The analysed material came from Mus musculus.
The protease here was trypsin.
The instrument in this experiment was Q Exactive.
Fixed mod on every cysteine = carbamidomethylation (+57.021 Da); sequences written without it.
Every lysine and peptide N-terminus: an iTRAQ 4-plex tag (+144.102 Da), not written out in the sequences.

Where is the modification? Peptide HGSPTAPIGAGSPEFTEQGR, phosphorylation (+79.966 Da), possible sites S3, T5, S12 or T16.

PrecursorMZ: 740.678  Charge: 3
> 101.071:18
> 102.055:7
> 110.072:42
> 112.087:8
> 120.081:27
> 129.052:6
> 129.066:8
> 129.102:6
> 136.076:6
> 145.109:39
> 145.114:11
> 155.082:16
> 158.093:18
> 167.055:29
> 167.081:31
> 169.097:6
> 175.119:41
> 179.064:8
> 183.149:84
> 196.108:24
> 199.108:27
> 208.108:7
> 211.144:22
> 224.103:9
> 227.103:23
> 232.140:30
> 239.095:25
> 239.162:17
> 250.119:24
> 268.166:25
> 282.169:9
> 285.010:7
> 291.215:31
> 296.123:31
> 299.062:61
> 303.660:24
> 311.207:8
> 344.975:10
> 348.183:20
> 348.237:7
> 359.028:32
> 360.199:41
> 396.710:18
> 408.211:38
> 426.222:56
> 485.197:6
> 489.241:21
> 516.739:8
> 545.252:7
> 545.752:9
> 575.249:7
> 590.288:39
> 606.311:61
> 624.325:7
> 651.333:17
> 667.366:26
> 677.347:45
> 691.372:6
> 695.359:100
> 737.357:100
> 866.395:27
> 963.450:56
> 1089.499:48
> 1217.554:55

The position is S12, as in HGSPTAPIGAGS(ph)PEFTEQGR. Ion evidence (y5 at 590.288, y6 at 737.357 and y8 at 963.450) fits S12, not T16. Looking at b6^2 at 348.183, b7^2 at 396.710 and b6 at 695.359, the match is with S12, not with T5. ion(s): b6^2 at 348.183, b3 at 426.222 and b6 at 695.359 | fits: S12 | does not fit: S3.

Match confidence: very strong, 99%
Peak assignments: 101.071 is imm. Q, 102.055 is imm. E, 110.072 is imm. H, 112.087 is imm. R-NH3, 120.081 is imm. F, 129.066 is internal GA, 145.109 is tag ion, 158.093 is y1-NH3, 169.097 is internal AP, 175.119 is y1, 183.149 is internal PI-CO, 199.108 is internal PT, 211.144 is internal PI, 227.103 is internal PE, 232.140 is y2, 268.166 is internal PIG, 282.169 is b1, 303.660 is b5-H2O^2, 348.183 is b6^2, 360.199 is y3, 396.710 is b7^2, 408.211 is b3-H2O, 426.222 is b3, 489.241 is y4, 516.739 is y9-H3PO4^2, 545.252 is y10-H3PO4^2, 545.752 is y10-H3PO4^2 isotope, 590.288 is y5, 606.311 is b5-H2O, 624.325 is b5, 667.366 is a6, 677.347 is b6-H2O, 695.359 is b6, 737.357 is y6, 866.395 is y7, 963.450 is y8, 1089.499 is y10-H3PO4, 1217.554 is y12-H3PO4